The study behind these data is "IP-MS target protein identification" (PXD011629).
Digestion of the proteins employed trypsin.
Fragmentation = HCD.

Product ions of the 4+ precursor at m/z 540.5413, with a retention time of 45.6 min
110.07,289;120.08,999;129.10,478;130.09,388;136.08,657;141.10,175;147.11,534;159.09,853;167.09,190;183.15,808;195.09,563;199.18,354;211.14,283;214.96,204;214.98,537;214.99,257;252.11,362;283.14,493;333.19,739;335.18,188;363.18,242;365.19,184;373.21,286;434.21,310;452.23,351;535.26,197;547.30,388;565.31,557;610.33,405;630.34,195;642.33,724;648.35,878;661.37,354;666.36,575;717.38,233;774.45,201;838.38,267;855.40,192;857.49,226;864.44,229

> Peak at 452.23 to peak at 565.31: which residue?
It works out to 113.08, which fits leucine or isoleucine (L/I) (residue mass 113.08).

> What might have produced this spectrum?
GHGLSITPLPAGHM[Oxidation]IGGTIWK (confident)

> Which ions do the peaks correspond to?
648.35 is b7-H2O, 159.09 is imm W, 183.15 is int PL-CO, 333.19 is y2, 642.33 is y12²⁺, 666.36 is b7, 195.09 is b2, 565.31 is b6, 147.11 is y1, 129.10 is y1-H2O, 610.33 is y12-CH4SO²⁺, 130.09 is y1-NH3, 547.30 is b6-H2O, 252.11 is b3, 661.37 is y6, 452.23 is b5, 434.21 is b5-H2O, 110.07 is imm H, 373.21 is b8-H2O²⁺, 211.14 is int PL, 363.18 is int PAGH, 857.49 is y8-CH4SO, 774.45 is y7, 167.09 is a2, 365.19 is b4

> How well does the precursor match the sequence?
Compared with the calculated m/z (540.5412), the error amounts to +0.2 ppm.

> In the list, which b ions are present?
b2, b3, b4, b5, b6 and b7.